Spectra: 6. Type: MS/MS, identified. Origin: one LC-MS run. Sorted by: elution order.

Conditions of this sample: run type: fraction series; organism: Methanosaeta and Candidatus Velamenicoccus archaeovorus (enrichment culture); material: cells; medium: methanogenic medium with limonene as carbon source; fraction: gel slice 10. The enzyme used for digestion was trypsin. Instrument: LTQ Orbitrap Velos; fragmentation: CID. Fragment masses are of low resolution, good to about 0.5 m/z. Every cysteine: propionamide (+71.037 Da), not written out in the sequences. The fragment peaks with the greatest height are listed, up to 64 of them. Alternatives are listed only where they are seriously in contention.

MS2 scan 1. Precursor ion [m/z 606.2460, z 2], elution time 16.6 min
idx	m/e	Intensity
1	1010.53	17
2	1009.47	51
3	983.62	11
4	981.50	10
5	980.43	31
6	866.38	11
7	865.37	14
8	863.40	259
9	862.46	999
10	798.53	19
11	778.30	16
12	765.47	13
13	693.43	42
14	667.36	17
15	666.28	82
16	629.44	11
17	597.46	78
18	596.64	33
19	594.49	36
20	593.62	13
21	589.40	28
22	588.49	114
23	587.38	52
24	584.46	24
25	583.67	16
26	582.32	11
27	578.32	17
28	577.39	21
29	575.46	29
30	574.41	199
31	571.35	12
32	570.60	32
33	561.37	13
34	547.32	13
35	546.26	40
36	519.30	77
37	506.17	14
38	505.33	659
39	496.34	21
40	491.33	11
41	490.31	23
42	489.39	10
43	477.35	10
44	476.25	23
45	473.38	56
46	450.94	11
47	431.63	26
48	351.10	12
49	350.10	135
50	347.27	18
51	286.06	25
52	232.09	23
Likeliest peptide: AMM[+15.9949]PVM[+15.9949]GDDGR (0.99)
Bonds covered: 6 of 10
Residues whose order the peaks leave open: A1-M2, P4-V5, G7-D8, G10-R11
Matched peaks:
232.09	y2
347.27	y3
519.30	y5
666.28	y6
862.46	y8
505.33	y9²⁺
350.10	b3
546.26	b5
693.43	b6
980.43	b9
496.34	y9-H2O²⁺
597.46	parent-H2O²⁺
351.10	b3 13C
547.32	b5 13C
667.36	y6 13C
863.40	y8 13C
981.50	b9 13C

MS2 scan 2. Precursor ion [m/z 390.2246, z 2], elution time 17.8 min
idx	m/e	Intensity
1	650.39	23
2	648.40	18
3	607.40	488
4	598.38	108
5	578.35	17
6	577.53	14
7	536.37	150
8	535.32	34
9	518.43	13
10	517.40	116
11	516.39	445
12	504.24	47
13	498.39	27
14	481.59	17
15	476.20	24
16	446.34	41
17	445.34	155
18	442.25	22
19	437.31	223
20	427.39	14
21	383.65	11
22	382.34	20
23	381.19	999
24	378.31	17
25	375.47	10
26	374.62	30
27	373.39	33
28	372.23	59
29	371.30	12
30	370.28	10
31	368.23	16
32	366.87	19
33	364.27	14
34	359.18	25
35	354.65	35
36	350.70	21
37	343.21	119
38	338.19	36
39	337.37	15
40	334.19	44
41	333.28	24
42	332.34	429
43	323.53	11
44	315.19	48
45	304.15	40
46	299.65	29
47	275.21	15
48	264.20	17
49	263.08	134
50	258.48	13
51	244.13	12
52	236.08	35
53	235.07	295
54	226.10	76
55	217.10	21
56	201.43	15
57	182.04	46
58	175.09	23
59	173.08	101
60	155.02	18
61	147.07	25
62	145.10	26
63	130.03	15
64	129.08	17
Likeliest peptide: ATAVVRY (0.99)
Bonds covered: 5 of 6
Residues whose order the peaks leave open: A1-T2
Matched peaks:
182.04	y1
338.19	y2
437.31	y3
536.37	y4
607.40	y5
304.15	y5²⁺
173.08	b2
343.21	b4
442.25	b5
598.38	b6
226.10	b3-H2O
145.10	a2
315.19	a4
381.19	parent-H2O²⁺

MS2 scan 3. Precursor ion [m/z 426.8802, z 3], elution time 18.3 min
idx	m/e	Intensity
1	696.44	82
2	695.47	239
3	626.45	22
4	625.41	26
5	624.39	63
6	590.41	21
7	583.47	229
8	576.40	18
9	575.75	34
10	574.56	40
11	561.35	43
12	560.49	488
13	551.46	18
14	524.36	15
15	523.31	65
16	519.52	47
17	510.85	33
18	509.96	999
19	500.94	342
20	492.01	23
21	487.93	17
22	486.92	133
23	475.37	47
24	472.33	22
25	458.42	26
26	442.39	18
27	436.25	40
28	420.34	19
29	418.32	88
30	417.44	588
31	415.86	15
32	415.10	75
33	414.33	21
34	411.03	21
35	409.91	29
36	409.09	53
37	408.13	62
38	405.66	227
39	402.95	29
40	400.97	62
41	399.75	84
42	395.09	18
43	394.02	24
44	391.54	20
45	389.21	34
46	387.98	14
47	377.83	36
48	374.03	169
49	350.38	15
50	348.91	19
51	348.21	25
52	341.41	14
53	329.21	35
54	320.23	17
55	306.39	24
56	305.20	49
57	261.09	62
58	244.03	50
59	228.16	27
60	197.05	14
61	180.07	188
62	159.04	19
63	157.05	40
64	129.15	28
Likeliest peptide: LM[+15.9949]FATSHTQAR (0.99)
Bonds covered: 4 of 10
Residues whose order the peaks leave open: A4-T8, Q9-R11
Matched peaks:
374.03	y3
436.25	y8²⁺
509.96	y9²⁺
583.47	y10²⁺
261.09	b2
408.13	b3
500.94	y9-H2O²⁺

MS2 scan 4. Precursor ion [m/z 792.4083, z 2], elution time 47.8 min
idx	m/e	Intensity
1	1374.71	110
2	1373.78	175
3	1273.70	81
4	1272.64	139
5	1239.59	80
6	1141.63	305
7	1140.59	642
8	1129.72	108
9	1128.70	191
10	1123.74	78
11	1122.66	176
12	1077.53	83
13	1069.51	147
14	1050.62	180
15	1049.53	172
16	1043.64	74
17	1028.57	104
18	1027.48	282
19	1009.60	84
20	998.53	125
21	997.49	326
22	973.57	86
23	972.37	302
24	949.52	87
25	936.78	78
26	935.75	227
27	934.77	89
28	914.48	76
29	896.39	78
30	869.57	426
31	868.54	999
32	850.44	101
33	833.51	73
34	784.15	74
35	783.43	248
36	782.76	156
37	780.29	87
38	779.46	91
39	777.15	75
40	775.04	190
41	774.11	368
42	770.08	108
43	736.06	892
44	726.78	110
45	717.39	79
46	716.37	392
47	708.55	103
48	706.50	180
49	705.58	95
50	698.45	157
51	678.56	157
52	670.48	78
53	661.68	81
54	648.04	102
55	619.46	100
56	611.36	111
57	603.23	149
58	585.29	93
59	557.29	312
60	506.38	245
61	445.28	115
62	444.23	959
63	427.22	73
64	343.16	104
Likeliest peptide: IPTGSMEPTLIPGDR (0.99)
Bonds covered: 9 of 14
Residues whose order the peaks leave open: G4-S5, P8-T9, P12-R15
Matched peaks:
444.23	y4
557.29	y5
670.48	y6
868.54	y8
997.49	y9
1128.70	y10
1272.64	y12
1373.78	y13
736.06	y14²⁺
716.37	b7
914.48	b9
1027.48	b10
1140.59	b11
427.22	y4-NH3
850.44	y8-H2O
896.39	b9-H2O
1009.60	b10-H2O
1122.66	b11-H2O
783.43	parent-H2O²⁺
784.15	parent-NH3²⁺
445.28	y4 13C
717.39	b7 13C
869.57	y8 13C
998.53	y9 13C
1028.57	b10 13C
1123.74	b11-H2O 13C
1129.72	y10 13C
1141.63	b11 13C
1273.70	y12 13C
1374.71	y13 13C

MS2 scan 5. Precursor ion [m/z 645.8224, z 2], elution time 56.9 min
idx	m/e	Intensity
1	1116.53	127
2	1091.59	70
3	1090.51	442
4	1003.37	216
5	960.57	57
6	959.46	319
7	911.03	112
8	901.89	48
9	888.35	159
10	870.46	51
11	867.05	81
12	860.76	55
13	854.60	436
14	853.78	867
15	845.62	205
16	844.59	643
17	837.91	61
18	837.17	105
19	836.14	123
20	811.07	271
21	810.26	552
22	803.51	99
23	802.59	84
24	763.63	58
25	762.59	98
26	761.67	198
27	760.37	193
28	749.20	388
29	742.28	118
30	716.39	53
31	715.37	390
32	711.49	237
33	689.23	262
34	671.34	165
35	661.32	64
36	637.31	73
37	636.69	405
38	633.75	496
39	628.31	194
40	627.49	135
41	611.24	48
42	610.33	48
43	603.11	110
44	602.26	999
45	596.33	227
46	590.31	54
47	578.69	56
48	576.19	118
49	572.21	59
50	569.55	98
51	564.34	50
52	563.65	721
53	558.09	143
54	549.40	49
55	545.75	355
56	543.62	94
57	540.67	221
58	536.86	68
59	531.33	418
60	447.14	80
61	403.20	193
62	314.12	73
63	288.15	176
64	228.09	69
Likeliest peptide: VTMDEIAQDLR (0.99)
Bonds covered: 10 of 10
Residues whose order the peaks leave open: none
Matched peaks:
288.15	y2
403.20	y3
531.33	y4
602.26	y5
715.37	y6
844.59	y7
959.46	y8
1090.51	y9
545.75	y9²⁺
596.33	y10²⁺
447.14	b4
576.19	b5
689.23	b6
760.37	b7
888.35	b8
1003.37	b9
1116.53	b10
536.86	y9-H2O²⁺
314.12	b3-H2O
671.34	b6-H2O
742.28	b7-H2O
870.46	b8-H2O
661.32	a6
636.69	parent-H2O²⁺
603.11	y5 13C
716.39	y6 13C
845.62	y7 13C
960.57	y8 13C
1091.59	y9 13C

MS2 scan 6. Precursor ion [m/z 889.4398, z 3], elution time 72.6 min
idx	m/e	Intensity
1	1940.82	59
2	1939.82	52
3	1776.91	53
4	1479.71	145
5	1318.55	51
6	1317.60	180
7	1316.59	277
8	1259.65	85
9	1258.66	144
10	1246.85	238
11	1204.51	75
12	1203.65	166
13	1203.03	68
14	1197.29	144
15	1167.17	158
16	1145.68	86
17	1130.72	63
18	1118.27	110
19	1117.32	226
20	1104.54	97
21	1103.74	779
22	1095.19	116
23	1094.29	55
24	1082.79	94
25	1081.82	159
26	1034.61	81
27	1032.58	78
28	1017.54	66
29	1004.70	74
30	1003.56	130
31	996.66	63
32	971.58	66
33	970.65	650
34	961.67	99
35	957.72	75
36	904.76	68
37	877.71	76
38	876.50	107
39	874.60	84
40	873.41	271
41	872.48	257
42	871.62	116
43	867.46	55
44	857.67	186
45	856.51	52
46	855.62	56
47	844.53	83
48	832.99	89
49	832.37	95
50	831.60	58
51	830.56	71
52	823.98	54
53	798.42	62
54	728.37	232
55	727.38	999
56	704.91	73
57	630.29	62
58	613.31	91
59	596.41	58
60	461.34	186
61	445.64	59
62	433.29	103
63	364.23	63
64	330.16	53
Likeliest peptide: LSFIPSDSGQLIM[+15.9949]EELYPNNQVR (0.90)
Bonds covered: 10 of 22
Residues whose order the peaks leave open: L1-I4, P5-Q10, M13-E15, N19-Q21
Matched peaks:
630.29	y5
727.38	y6
364.23	y6²⁺
445.64	y7²⁺
1003.56	y8
704.91	y11²⁺
1103.74	y19²⁺
461.34	b4
1032.58	b10
1145.68	b11
1258.66	b12
832.37	b15²⁺
1776.91	b16
1939.82	b17
970.65	b17²⁺
1197.29	b21²⁺
1246.85	b22²⁺
613.31	y5-NH3
872.48	y7-H2O
330.16	b3-H2O
961.67	b17-H2O²⁺
433.29	a4
876.50	a9
728.37	y6 13C
1004.70	y8 13C
1259.65	b12 13C
1940.82	b17 13C